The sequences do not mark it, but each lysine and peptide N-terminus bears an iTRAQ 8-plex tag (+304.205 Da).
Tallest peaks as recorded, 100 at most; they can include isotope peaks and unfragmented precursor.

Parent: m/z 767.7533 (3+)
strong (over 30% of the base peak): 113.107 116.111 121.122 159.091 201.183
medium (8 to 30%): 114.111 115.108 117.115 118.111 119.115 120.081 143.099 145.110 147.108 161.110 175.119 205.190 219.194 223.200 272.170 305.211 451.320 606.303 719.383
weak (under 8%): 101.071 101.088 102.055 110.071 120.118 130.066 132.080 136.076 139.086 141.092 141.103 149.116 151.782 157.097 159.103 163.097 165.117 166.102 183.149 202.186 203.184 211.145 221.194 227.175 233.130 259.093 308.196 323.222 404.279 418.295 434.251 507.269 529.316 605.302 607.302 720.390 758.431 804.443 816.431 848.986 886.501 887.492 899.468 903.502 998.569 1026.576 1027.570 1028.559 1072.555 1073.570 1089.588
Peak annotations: 116.111 reporter, 121.122 reporter, 113.107 reporter, 159.091 immonium W, 117.115 reporter, 719.383 b(4)+, 118.111 reporter, 606.303 b(3)+, 115.108 reporter, 114.111 reporter, 175.119 y(1)+, 119.115 reporter, 272.170 y(2)+, 305.211 whole tag, 1026.576 b(7)+, 434.251 b(1)+, 720.390 b(4)+ iso1, 903.502 y(7)+, 1072.555 y(8)-NH3+, 607.302 b(3)+ iso1, 308.196 internal-LPP, 101.071 immonium Q, 1027.570 b(7)+ iso1, 1089.588 y(8)+, 886.501 y(7)-NH3+, 120.118 reporter, 758.431 y(6)-NH3+, 529.316 y(4)+, 816.431 b(5)+, 102.055 immonium E
Candidate: EGDLPPLWWQFVTRPR
Certainty: very strong
Other possibilities: none found
Chemical formula: C102[13C]7H161N28[15N]O26; Theoretical neutral mass: 2300.2373 Da; Intensity explained: 67%; Cleavages seen: 10 of 15; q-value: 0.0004; Protein match: NADH dehydrogenase [ubiquinone] 1 beta subcomplex subunit 9 (A0A3Q1GBZ3); Protein positions: 156-171; Protein's organism: Acanthochromis polyacanthus; Observed mass: 2300.238 Da

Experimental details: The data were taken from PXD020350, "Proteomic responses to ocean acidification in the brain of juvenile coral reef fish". Taxon: Acanthochromis polyacanthus. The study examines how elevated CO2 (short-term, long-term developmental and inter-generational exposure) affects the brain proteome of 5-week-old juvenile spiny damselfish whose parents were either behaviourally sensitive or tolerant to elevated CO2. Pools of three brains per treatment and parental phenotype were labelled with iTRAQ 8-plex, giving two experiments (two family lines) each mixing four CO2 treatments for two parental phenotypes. Sample conditions: material: whole brain; time: juvenile, 5 weeks old; extract: protein, tryptic peptides, SCX fractionated; mixed channels: control and elevated CO2 (short-term, long-term, inter-generational) for sensitive and tolerant parental phenotypes. Digestion: trypsin. Acquired on Q Exactive HF.